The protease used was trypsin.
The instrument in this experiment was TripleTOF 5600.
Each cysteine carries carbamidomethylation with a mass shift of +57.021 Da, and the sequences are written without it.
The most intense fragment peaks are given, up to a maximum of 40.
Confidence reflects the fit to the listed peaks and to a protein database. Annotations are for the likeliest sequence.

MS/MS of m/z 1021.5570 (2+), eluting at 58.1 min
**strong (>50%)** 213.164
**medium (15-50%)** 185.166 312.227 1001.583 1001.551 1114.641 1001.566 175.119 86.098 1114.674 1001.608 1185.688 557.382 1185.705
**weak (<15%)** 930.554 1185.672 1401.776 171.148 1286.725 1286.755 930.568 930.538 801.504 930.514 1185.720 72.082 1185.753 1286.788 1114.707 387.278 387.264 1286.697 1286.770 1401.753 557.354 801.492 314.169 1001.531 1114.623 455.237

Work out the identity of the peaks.
175.119 y1 +R, 387.278 y3 +VL, 557.382 y5 +GI, 801.504 y7 +ML, 930.538 y8 +E, 1001.583 y9 +A, 1114.674 y10 +L, 1185.705 y11 +A, 1286.755 y12 +T, 1401.776 y13 +D, 213.164 b2 +VL, 312.227 b3 +V, 185.166 a2, 314.169 internal-VVD, 72.082 imm V, 86.098 imm L/I

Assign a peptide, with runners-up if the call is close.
{"VLVVDDDTALAEMLGIVLR": "very strong"}

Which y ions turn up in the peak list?
y1, y3, y5, y7, y8, y9, y10, y11, y12 and y13.

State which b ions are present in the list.
b2 and b3.

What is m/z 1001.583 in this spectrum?
Ion y9 is the peak at m/z 1001.583: the last 9 residues (AEMLGIVLR), charge 1+.